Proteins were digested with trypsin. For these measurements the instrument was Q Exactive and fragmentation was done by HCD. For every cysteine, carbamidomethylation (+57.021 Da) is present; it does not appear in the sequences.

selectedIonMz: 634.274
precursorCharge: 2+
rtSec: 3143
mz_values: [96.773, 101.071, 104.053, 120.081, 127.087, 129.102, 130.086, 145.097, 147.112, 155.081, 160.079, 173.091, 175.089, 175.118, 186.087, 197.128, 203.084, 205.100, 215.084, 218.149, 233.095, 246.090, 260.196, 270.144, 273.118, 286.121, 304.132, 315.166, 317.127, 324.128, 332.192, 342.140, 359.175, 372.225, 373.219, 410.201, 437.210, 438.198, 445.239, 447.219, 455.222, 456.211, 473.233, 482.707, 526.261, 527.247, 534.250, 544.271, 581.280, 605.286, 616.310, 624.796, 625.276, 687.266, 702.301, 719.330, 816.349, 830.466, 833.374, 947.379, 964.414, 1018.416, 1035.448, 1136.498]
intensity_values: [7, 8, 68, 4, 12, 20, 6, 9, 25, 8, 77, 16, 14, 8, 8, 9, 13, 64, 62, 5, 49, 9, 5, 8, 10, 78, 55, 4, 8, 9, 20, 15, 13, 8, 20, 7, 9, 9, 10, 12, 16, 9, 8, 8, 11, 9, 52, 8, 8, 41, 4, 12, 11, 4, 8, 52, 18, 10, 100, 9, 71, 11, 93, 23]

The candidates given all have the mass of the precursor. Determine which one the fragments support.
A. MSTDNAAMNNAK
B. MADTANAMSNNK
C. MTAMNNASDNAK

Answer: C, MTAMNNASDNAK.

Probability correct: 99%
Interpreted peaks:
833.37	y8
1035.45	y10
286.12	b3-H2O
964.41	y9
104.05	immonium M
205.10	a2
215.08	b2-H2O
304.13	b3
534.25	y5
719.33	y7
233.10	b2
605.29	y6
147.11	y1
1136.50	y11
129.10	y1-H2O
332.19	y3
816.35	y8-NH3
173.09	int(TA)
175.09	int(AM-CO)
203.08	int(AM)
447.22	y4
1018.42	y10-NH3
273.12	int(NAS)
947.38	y9-NH3
145.10	int(TA-CO)
246.09	int(MN)
186.09	int(NA)
482.71	y9++
317.13	int(AMN)
702.30	y7-NH3
155.08	int(TA-H2O)
130.09	y1-NH3
218.15	y2
315.17	y3-NH3